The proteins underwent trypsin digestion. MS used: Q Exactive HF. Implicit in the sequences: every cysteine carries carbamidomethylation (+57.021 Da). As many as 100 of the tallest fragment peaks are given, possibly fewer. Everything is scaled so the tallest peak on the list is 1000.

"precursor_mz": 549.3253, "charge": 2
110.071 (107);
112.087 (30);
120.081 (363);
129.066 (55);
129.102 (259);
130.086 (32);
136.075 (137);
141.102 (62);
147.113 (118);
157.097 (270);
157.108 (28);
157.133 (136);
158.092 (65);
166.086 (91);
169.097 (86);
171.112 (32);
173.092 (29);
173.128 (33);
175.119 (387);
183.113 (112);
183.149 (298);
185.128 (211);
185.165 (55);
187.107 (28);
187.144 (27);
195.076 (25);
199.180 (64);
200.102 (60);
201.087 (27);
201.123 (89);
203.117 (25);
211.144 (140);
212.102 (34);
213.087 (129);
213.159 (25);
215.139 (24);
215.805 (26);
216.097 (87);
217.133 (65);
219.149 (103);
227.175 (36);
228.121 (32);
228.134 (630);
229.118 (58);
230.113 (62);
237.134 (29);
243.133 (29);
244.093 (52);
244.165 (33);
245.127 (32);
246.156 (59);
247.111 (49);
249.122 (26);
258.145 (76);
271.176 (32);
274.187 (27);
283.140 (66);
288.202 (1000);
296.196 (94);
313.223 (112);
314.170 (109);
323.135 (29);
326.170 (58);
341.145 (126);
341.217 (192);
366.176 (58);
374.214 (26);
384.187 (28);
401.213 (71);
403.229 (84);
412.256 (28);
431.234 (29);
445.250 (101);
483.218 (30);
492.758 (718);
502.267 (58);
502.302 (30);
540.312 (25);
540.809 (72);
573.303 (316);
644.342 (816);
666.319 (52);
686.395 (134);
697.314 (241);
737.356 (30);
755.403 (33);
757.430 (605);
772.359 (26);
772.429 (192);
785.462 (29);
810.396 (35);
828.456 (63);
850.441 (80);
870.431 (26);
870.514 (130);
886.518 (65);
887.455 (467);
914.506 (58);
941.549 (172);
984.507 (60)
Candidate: GVALIAQAQAR
Confidence: secure, 99%
Mods: none | Precursor mass error: +0.7 ppm | Measured neutral mass: 1096.636 Da
Identified fragments: Imm-R-NH3 (112.087) | a2 (129.102) | b2 (157.097) | y1-H2O (157.108) | y1-NH3 (158.092) | y1 (175.119) | b3 (228.134) | y2 (246.156) | a4 (313.223) | b4 (341.217) | y3 (374.214) | y4 (445.250) | prec-NH3^2 (540.809) | y6 (644.342) | y7 (757.430) | y8 (870.514) | y9 (941.549)
Another precursor seems to contribute: LAEVLAAANAR, 2+, precursor 549.82. Ions: b2 (185.128) | b3 (314.170) | y4 (431.234) | y7 (686.395) | y8 (785.462) | y9 (914.506)